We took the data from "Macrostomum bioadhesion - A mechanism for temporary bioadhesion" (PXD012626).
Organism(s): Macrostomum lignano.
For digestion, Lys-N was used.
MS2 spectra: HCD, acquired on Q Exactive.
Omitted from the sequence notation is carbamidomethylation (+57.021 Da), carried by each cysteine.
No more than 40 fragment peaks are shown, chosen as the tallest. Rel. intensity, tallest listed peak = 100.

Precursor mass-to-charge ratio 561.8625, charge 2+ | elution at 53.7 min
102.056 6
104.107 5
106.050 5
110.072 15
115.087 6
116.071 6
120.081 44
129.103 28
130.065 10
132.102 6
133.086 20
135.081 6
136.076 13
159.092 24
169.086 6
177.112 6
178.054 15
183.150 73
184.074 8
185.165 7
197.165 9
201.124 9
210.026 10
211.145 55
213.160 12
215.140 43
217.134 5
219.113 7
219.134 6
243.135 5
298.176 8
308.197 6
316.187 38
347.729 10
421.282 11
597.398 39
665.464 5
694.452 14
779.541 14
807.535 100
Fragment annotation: y1 +S 106.050, y2 +I 219.134, y3 +P 316.187, b5 597.398, b6 +P 694.452, b6^2 347.729, b7 +L 807.535, y2-18 201.124, y3-18 298.176, a7 779.541, int PLP 308.197, int LPLP 421.282, imm E 102.056
What it could be:
  KLLELPLPIS (almost certain)
Modified residues: none
Elemental formula: C54H95N11O14
Calculated monoisotopic mass: 1121.7060 Da
Precursor error: +4.0 ppm
Intensity explained: 37%
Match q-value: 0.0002
Measured neutral mass: 1121.710 Da